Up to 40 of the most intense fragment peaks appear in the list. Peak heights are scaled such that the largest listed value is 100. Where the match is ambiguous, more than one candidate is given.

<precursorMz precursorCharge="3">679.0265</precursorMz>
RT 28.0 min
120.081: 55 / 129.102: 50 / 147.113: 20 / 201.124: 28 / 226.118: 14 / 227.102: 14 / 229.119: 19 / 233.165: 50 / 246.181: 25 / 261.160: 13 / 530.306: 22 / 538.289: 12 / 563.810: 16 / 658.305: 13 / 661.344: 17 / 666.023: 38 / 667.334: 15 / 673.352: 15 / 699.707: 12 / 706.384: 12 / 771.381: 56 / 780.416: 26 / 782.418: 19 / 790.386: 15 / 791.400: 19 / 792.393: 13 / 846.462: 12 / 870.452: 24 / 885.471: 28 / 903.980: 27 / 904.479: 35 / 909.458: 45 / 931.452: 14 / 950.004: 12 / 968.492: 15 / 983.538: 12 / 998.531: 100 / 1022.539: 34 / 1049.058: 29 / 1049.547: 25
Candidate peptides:
1) VEDKDAINKLELEYEVK [very high, 99%]
Theoretical neutral mass: 2034.0521 Da
Intensity explained: 47%
Bond coverage: 13 of 16
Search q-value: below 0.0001
Labelled peaks: 129.102: y1-18, 147.113: y1, 201.124: a2, 229.119: b2, 246.181: y2, 538.289: y4, 563.810: b10(2+), 658.305: b6, 667.334: y5, 673.352: prec-17(3+), 771.381: b7, 780.416: y6, 782.418: y13(2+), 846.462: y14(2+), 903.980: y15(2+), 904.479: y15(2+) isotope, 909.458: y7, 968.492: y16(2+), 1022.539: y8

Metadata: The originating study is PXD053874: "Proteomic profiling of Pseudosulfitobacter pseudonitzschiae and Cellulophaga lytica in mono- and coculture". Species listed for the study: Cellulophaga lytica and Pseudosulfitobacter pseudonitzschiae. The sample: material: cells from agar colonies; medium: RMAR agar (1.2% agar). Enzyme used for proteolysis: trypsin. MS/MS on Orbitrap Exploris 480, fragmentation by HCD.